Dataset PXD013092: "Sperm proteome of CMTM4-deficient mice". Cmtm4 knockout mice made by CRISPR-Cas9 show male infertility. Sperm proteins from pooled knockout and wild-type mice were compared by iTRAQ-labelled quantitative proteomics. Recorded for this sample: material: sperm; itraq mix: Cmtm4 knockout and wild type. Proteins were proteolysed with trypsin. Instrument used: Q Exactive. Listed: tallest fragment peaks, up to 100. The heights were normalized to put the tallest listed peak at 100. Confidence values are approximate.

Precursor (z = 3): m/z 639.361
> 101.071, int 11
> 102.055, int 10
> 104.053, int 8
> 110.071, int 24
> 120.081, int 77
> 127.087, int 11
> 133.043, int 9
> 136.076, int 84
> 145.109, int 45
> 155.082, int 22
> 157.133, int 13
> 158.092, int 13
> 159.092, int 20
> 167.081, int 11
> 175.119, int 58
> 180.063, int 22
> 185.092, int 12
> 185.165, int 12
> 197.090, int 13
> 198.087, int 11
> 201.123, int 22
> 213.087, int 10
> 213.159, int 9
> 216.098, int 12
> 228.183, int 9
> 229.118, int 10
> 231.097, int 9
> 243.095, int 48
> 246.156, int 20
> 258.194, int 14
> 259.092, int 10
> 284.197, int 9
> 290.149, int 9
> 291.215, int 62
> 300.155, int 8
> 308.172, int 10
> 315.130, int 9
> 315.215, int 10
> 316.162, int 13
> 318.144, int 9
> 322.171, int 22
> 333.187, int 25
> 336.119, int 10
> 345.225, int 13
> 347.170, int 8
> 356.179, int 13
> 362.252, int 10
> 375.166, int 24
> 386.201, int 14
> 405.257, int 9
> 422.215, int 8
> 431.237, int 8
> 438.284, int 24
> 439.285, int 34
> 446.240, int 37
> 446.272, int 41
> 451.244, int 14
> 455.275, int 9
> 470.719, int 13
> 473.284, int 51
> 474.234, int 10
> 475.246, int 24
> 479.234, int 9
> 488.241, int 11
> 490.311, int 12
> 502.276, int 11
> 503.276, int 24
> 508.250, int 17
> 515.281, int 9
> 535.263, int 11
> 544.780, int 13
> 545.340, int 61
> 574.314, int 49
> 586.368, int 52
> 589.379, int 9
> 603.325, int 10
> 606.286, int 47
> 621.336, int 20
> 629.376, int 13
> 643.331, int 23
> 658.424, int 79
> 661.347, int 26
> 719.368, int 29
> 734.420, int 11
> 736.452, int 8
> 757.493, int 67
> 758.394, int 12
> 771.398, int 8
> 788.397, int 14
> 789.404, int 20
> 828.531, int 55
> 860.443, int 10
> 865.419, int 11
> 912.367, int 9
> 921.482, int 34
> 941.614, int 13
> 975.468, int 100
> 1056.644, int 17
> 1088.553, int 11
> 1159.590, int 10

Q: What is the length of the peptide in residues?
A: Residue count: 18.

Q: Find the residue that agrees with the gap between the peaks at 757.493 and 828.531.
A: Here the gap is 71.038, a match for alanine (A) with its residue mass of 71.037.

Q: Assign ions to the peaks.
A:
- 975.468: b9
- 658.424: y6
- 757.493: y7
- 545.340: y5
- 175.119: y1
- 828.531: y8
- 574.314: b5
- 145.109: whole tag
- 446.272: y4
- 661.347: b6
- 333.187: y3
- 503.276: b4
- 643.331: b6-H2O
- 789.404: b7
- 246.156: y2
- 1056.644: y10
- 316.162: y3-NH3
- 941.614: y9
- 158.092: y1-NH3
- 216.098: internal-GAS
- 198.087: internal-GAS-H2O
- 1088.553: b10
- 101.071: imm Q
- 1159.590: b11
- 860.443: b8
- 284.197: internal-LAV
- 315.130: internal-QAD
- 300.155: internal-ADL
- 771.398: b7-H2O
- 104.053: imm M

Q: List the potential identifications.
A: [iTRAQ4plex]-MIGGASQADLAVLVISAR, 0.99